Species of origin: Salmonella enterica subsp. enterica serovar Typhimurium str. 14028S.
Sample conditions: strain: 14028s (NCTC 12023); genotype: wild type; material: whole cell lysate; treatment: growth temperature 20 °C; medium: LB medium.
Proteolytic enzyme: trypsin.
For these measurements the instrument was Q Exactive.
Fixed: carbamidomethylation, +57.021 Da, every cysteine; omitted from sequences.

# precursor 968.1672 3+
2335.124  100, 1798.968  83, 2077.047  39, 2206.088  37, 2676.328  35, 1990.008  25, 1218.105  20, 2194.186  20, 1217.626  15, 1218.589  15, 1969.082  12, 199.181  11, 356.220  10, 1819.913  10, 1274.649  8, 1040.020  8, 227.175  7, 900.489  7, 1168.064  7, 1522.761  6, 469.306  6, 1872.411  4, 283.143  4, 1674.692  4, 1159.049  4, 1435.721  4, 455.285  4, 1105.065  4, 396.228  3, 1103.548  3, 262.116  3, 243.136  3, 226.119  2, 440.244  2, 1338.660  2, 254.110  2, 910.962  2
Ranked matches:
#1 LIELVEESGISELEISEGEESVRISR, 0.90
Mass error: -0.7 ppm
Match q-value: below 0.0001
Precursor neutral mass: 2901.480 Da
Order not fixed by the main ion series: G9-I10, S11-R26
What each peak is: 2335.124 y21, 2077.047 y19, 2206.088 y20, 2676.328 y24, 1990.008 y18, 199.181 a2, 356.220 b3, 1819.913 y16, 227.175 b2, 1168.064 y21(2+), 469.306 b4, 1159.049 y21-H2O(2+), 455.285 internal IELV, 1103.548 y20(2+), 243.136 internal IE, 1338.660 y24(2+)
Probably mixed in: YFNPVGAHPSGDMGEDPQGIPNNLMPYIAQVAVGRR, 4+, precursor 967.72. Ions: 1674.692 b16, 1798.968 y16, 1969.082 y18, 2194.186 y20